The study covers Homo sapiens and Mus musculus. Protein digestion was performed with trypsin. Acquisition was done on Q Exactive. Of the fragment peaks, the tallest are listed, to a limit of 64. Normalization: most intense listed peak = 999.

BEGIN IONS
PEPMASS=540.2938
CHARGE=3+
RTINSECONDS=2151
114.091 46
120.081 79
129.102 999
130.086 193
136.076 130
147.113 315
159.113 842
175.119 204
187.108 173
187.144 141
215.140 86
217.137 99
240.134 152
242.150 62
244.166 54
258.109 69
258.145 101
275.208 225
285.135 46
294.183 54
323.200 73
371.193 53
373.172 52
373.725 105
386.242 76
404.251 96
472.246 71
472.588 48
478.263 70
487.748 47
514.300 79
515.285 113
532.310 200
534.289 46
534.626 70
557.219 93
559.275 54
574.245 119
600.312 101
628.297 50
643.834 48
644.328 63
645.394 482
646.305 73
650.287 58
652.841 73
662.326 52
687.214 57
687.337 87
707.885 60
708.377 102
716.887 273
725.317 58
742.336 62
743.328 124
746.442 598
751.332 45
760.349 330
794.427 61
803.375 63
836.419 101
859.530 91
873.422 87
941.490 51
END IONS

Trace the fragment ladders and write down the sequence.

The neutral mass calculated from the precursor m/z 540.2938 and charge 3+ is 1617.860 Da.

y series, reading in from the C-terminus, initial value water plus a proton (19.018):
y1 147.113: +128.095 = K
y2 275.208: +128.095 = K
y3 404.251: +129.043 = E
y4 532.310: +128.059 = Q
y5 645.394: +113.084 = L/I
y6 746.442: +101.048 = T
y7 859.530: +113.088 = L/I
MH+ exceeds the last y ion by 759.34, corresponding to a gap (residues unknown)

b ladder, starting at 1.007 for a proton, read from the N-terminus:
b2 187.108: +186.101 = a gap consistent with S + V
b ion 559.275: +372.167 = perhaps W + W
b ion 646.305: +87.030 = S
b ion 760.349: +114.044 = N

From these steps alone: (186.101 Da)(372.167 Da)SNLTLQEKK. L = Leu or Ile.

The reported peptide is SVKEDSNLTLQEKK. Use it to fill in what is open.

SV weighs 186.100, for the gap of 186.101.
KED weighs 372.164, for the gap of 372.167.
Its calculated mass is 1617.857 Da, and the precursor gives 1617.860.

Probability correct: 0.99
Fragment ions:
| m/z | ion |
|---|---|
| 129.10 | y1-H2O |
| 130.09 | y1-NH3 |
| 147.11 | y1 |
| 159.11 | a2 |
| 187.11 | b2 |
| 187.14 | internal LT-CO |
| 215.14 | internal LT |
| 242.15 | internal LQ |
| 258.11 | internal QE |
| 258.15 | y4-NH3 2+ |
| 275.21 | y2 |
| 323.20 | y5 2+ |
| 371.19 | internal LQE |
| 373.17 | internal KED |
| 373.73 | y6 2+ |
| 386.24 | y3-H2O |
| 404.25 | y3 |
| 478.26 | y12 3+ |
| 487.75 | b9 2+ |
| 514.30 | y4-H2O |
| 515.29 | y4-NH3 |
| 532.31 | y4 |
| 534.29 | parent-H2O 3+ |
| 534.63 | parent-H2O 3+ iso1 |
| 559.28 | b5 |
| 628.30 | b6-H2O |
| 643.83 | y11-H2O 2+ |
| 644.33 | y11-NH3 2+ |
| 645.39 | y5 |
| 646.31 | b6 |
| 652.84 | y11 2+ |
| 707.89 | y12-H2O 2+ |
| 708.38 | y12-NH3 2+ |
| 716.89 | y12 2+ |
| 742.34 | b7-H2O |
| 743.33 | b7-NH3 |
| 746.44 | y6 |
| 760.35 | b7 |
| 859.53 | y7 |